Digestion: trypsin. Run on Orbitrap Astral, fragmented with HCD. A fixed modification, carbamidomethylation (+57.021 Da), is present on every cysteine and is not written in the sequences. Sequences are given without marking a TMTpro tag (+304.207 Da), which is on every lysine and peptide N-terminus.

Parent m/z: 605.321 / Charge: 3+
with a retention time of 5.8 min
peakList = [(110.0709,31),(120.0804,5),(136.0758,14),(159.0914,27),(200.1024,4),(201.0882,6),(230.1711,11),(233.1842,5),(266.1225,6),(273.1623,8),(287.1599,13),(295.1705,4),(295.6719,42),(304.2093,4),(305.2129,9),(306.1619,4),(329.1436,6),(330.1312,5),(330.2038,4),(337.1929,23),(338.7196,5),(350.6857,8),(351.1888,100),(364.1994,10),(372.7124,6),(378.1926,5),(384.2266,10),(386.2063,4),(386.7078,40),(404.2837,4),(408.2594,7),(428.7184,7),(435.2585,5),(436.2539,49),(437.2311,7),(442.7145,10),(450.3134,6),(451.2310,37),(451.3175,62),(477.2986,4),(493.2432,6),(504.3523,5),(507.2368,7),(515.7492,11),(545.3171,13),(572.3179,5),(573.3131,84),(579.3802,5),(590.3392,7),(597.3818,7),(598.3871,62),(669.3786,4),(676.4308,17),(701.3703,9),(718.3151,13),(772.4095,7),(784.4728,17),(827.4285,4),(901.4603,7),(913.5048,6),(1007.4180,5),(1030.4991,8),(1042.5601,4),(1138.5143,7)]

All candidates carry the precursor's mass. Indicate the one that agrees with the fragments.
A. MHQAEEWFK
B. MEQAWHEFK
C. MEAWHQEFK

Answer: A

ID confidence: 0.99
Peaks accounted for: [(110.0709, "immonium H"), (120.0804, "immonium F"), (159.0914, "immonium W"), (200.1024, "internal QA"), (201.0882, "internal AE"), (266.1225, "internal HQ"), (287.1599, "b2 2+"), (305.2129, "tag ion"), (329.1436, "internal QAE"), (330.1312, "internal AEE"), (351.1888, "b3 2+"), (378.1926, "b4-NH3 2+"), (384.2266, "y3-NH3 2+"), (386.7078, "b4 2+"), (408.2594, "a1"), (436.2539, "b1"), (442.7145, "b5-NH3 2+"), (451.2310, "b5 2+"), (451.3175, "y1"), (507.2368, "b6-NH3 2+"), (515.7492, "b6 2+"), (545.3171, "a2"), (573.3131, "b2"), (598.3871, "y2"), (701.3703, "b3"), (772.4095, "b4"), (784.4728, "y3"), (901.4603, "b5"), (913.5048, "y4"), (1030.4991, "b6"), (1042.5601, "y5")]